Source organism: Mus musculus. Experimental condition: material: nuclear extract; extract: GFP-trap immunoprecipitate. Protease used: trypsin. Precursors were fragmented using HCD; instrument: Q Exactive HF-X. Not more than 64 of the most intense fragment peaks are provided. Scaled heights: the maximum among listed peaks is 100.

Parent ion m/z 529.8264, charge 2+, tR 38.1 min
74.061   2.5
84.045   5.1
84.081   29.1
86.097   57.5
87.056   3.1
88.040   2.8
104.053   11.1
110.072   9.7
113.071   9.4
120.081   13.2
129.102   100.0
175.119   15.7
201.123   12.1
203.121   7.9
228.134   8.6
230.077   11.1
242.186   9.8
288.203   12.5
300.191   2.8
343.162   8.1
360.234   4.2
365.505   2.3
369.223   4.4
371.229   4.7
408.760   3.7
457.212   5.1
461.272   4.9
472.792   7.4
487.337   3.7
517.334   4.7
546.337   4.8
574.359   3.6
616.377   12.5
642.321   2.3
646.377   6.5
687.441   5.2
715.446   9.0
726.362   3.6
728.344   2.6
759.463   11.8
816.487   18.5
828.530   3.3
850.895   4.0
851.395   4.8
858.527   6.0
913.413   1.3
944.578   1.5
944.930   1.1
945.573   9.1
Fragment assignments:
- y4, 517.334
- y5, 646.377
- y6, 759.463
- y7, 858.527
- b2, 201.123
- b3, 300.191
- y1-18, 129.102
- y6-18^2+, 371.229
- E-18 immonium, 84.045
- K-17 immonium, 84.081
- L/I immonium, 86.097
Sequence: ISVLEIKEK (secure, 99%)
PTMs: none
Elemental formula: C48H87N11O15
Share of listed intensity explained: 49%
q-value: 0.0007
Organism: Mus musculus
Measured neutral mass: 1057.638 Da
Residues whose order the peaks leave open: I1-S2, I6-K9
Likely also present: NDLVEALKR [z=2] - y1 175.119, b2 230.077, b3 343.162, y4 487.337, y5 616.377, y6 715.446, y7 828.530